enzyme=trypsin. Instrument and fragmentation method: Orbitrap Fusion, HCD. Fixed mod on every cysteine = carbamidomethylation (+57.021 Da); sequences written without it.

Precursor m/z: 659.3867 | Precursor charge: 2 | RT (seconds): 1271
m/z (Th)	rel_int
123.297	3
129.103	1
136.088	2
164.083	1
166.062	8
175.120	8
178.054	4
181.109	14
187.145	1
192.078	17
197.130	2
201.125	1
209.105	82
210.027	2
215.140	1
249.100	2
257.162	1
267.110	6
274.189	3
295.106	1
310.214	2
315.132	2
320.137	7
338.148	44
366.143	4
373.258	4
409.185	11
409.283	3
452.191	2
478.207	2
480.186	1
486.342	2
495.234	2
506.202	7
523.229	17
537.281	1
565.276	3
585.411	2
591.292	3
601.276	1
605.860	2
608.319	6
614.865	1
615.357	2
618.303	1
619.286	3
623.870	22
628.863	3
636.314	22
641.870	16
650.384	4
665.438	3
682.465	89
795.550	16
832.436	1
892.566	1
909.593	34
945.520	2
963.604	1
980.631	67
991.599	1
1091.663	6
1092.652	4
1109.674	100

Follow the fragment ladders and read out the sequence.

The precursor's neutral mass is 1316.759 Da, given m/z 659.3867 and charge 2+.

The y series goes from the C-terminus, and its starting value is water plus a proton (19.018):
y1 175.120: +156.102 = R
y2 274.189: +99.069 = V
y3 373.258: +99.069 = V
y4 486.342: +113.084 = L/I
y5 585.411: +99.069 = V
y6 682.465: +97.054 = P
y7 795.550: +113.085 = L/I
y8 909.593: +114.043 = N
y9 980.631: +71.038 = A
y10 1109.674: +129.043 = E
Beyond the last y ion, up to the whole peptide (MH+): 208.09 = perhaps A + H (order unknown)

b ions: N-terminus first, starting mass one proton (1.007):
b2 209.105: +208.098 = perhaps A + H (order unknown)
b3 338.148: +129.043 = E
b4 409.185: +71.037 = A
b5 523.229: +114.044 = N
b6 636.314: +113.085 = L/I
b8 832.436: +196.122 = perhaps P + V (order unknown)
b9 945.520: +113.084 = L/I
From the last b ion to the whole peptide (MH+, less water): 354.24 = residues left unassigned

From these steps alone: <gap 208.098>EANLPVLVVR. Leu and Ile weigh the same, so both are written L.

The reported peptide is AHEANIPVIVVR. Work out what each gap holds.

AH accounts for the 208.098 gap (calc. 208.096).
Whole peptide: calculated 1316.756 Da, measured 1316.759.

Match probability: 0.99
Peak identities: [(175.120, "y1"), (274.189, "y2"), (373.258, "y3"), (486.342, "y4"), (585.411, "y5"), (682.465, "y6"), (795.550, "y7"), (909.593, "y8"), (980.631, "y9"), (1109.674, "y10"), (623.870, "y11++"), (209.105, "b2"), (338.148, "b3"), (409.185, "b4"), (523.229, "b5"), (636.314, "b6"), (832.436, "b8"), (945.520, "b9"), (257.162, "y2-NH3"), (665.438, "y6-NH3"), (892.566, "y8-NH3"), (963.604, "y9-NH3"), (1091.663, "y10-H2O"), (1092.652, "y10-NH3"), (614.865, "y11-H2O++"), (615.357, "y11-NH3++"), (320.137, "b3-H2O"), (506.202, "b5-NH3"), (618.303, "b6-H2O"), (619.286, "b6-NH3"), (181.109, "a2"), (495.234, "a5"), (608.319, "a6"), (650.384, "precursor-H2O++"), (197.130, "internal PV"), (249.100, "internal HE-H2O"), (267.110, "internal HE"), (310.214, "internal IPV"), (315.132, "internal EAN"), (409.283, "internal PVIV"), (452.191, "internal HEAN")]